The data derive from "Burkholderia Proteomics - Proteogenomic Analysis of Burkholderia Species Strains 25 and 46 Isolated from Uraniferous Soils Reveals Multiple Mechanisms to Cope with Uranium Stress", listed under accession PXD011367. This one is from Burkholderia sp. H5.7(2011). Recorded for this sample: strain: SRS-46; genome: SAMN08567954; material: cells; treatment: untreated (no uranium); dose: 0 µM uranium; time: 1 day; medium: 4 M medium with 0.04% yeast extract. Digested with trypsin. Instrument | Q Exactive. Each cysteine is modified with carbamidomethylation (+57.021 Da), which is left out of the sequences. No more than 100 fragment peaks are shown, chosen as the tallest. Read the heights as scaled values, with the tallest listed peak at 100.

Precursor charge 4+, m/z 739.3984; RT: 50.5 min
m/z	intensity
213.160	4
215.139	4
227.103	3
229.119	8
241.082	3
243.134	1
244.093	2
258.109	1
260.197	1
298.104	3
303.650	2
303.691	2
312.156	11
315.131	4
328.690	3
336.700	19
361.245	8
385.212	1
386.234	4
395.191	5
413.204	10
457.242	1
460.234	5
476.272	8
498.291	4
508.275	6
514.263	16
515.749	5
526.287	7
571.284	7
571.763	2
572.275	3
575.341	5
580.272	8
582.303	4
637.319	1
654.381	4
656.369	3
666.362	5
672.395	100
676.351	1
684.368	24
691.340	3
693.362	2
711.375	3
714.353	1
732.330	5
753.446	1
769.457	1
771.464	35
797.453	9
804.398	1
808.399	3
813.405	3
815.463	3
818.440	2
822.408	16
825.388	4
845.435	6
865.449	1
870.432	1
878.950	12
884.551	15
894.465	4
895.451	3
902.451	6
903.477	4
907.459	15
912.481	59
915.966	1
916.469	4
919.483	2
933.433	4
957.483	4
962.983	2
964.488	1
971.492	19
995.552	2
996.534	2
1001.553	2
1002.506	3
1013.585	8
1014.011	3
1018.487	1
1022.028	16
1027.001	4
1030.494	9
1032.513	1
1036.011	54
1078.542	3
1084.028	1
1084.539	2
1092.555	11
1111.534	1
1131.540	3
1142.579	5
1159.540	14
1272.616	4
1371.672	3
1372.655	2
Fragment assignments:
- 260.197: y2 +LK
- 361.245: y3 +T
- 476.272: y4 +D
- 575.341: y5 +V
- 672.395: y6 +P
- 336.700: y6++
- 771.464: y7 +V
- 386.234: y7++
- 884.551: y8 +I
- 1013.585: y9 +E
- 514.263: b4
- 571.284: b5 +G
- 684.368: b6 +L
- 797.453: b7 +L
- 912.481: b8 +D
- 676.351: b12++
- 822.408: b14++ +YE
- 878.950: b15++ +I
- 907.459: b16++ +G
- 971.492: b17++ +Q
- 1036.011: b18++ +E
- 1092.555: b19++ +I
- 865.449: b23+++
- 654.381: y6-H2O
- 753.446: y7-H2O
- 498.291: y9-H2O++
- 666.362: b6-H2O
- 894.465: b8-H2O
- 895.451: b8-NH3
- 813.405: b14-H2O++
- 870.432: b15-NH3++
- 962.983: b17-NH3++
- 1027.001: b18-H2O++
- 1084.028: b19-NH3++
- 656.369: a6
- 769.457: a7
- 213.160: int(IV)
- 215.139: int(TL)
- 227.103: int(PE)
- 229.119: int(LD)
- 243.134: int(EI)
- 258.109: int(QE)
- 312.156: int(PVD)
- 315.131: int(GQE)
- 413.204: int(PVDT)
- 526.287: int(PVDTL)
- 732.330: int(PEGRYE)
- 1084.539: b19-NH3++ M+1
Call: ERLDGLLDPEGRYEIGQEIVPVDTLK
ID confidence: 99%
Modified residues: none
Molecular formula: C130H212N34O44
Calculated monoisotopic mass: 2953.5397 Da
Precursor error: +8.4 ppm
Intensity explained: 74%
Backbone bonds with an ion: 17 of 25
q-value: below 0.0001
From protein: Acetyl-coenzyme A carboxylase carboxyl transferase subunit beta (accD, A0A0J5WAE7)
Residues: 63-88
Observed mass: 2953.564 Da